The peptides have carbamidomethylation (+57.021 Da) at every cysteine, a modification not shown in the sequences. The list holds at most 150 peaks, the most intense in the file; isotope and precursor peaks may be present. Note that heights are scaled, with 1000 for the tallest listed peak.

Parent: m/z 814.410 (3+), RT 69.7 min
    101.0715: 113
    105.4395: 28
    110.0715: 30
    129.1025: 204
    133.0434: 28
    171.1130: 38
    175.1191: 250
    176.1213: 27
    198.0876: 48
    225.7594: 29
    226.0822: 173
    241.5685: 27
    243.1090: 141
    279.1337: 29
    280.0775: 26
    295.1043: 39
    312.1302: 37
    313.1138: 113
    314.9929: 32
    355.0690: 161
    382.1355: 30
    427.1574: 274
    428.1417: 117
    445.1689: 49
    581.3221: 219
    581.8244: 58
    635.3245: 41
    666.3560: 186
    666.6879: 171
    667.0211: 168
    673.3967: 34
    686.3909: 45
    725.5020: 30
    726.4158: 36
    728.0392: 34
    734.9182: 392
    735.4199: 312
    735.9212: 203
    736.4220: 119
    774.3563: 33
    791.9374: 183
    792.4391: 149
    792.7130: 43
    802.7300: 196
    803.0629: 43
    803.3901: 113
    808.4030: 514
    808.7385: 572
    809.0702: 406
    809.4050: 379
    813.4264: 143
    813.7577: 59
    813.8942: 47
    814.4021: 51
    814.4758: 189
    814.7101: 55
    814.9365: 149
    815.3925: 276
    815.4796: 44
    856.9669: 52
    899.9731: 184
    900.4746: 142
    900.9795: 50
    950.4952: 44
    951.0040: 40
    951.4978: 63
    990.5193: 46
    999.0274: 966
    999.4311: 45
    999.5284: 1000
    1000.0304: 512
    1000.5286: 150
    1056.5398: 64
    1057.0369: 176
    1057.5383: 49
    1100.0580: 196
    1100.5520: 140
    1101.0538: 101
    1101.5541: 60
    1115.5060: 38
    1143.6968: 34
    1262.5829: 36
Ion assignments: 175.12 y1 +R; 581.32 y9++; 686.39 y11++ +PL; 734.92 y12++ +P; 791.94 y13++ +N; 899.97 y15++ +SE; 950.50 y16++ +T; 999.03 y17++ +P; 1056.54 y18++ +D; 1100.06 y19++ +S; 243.11 b2 +QN; 445.17 b4 +SD; 990.52 y17-NH3++; 226.08 b2-NH3; 312.13 b3-H2O; 313.11 b3-NH3; 427.16 b4-H2O; 428.14 b4-NH3; 101.07 a1; 808.40 precursor-H2O+++; 814.40 precursor+++; 176.12 y1 iso1; 581.82 y9++ iso1; 735.42 y12++ iso1; 735.92 y12++ iso2; 736.42 y12++ iso3; 792.44 y13++ iso1; 808.74 precursor-H2O+++ iso1; 809.07 precursor-H2O+++ iso2; 809.41 precursor-H2O+++ iso3; 900.47 y15++ iso1; 900.98 y15++ iso2; 951.00 y16++ iso1; 951.50 y16++ iso2; 999.53 y17++ iso1; 1000.03 y17++ iso2; 1000.53 y17++ iso3; 1100.55 y19++ iso1; 1101.05 y19++ iso2; 1101.55 y19++ iso3
Putative IDs:
1. QNSDPTSENPPLPTRIEKFDR (prob. 99%)
Calculated mass: 2440.1983 Da
Backbone bonds with an ion: 10 of 20
Protein match: TRAF2 and NCK-interacting protein kinase (TNIK, Q9UKE5)
Protein positions: 638-658

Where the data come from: This one is from Homo sapiens. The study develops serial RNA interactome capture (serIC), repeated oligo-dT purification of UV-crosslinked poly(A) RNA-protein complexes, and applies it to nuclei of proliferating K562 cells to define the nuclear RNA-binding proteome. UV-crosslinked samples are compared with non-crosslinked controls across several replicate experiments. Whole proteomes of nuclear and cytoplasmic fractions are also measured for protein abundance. The protease used was trypsin. MS2 fragmentation method: HCD.